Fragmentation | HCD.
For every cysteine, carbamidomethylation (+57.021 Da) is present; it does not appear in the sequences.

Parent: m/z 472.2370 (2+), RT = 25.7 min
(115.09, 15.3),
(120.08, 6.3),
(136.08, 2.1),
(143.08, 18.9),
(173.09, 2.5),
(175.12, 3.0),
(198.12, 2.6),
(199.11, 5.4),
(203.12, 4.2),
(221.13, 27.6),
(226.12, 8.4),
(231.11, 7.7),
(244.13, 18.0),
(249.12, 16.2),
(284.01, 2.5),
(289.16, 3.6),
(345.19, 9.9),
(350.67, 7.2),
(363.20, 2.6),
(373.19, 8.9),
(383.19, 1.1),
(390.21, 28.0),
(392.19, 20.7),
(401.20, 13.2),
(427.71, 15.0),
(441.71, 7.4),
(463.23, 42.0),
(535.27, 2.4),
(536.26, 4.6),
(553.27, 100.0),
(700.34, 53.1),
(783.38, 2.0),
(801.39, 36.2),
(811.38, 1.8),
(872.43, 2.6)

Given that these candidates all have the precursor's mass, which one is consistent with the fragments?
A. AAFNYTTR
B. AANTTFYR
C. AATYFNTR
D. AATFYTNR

The answer is AATFYTNR, option D. Matching the b and y ions to the spectrum gives 5 for A, 5 for B, 9 for C and 11 for D.

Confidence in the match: 0.99
Assignments: a(2) 115.09, immonium F 120.08, immonium Y 136.08, b(2) 143.08, int AT 173.09, y(1) 175.12, int TF-CO 221.13, b(3)-H2O 226.12, int TF-H2O 231.11, b(3) 244.13, int TF 249.12, y(2) 289.16, y(5) 2+ 350.67, b(4)-H2O 373.19, y(3) 390.21, y(6)-H2O 2+ 392.19, y(6) 2+ 401.20, y(7)-H2O 2+ 427.71, p-H2O 2+ 463.23, y(4)-H2O 535.27, b(5)-H2O 536.26, y(4) 553.27, y(5) 700.34, y(6)-H2O 783.38, y(6) 801.39, y(7) 872.43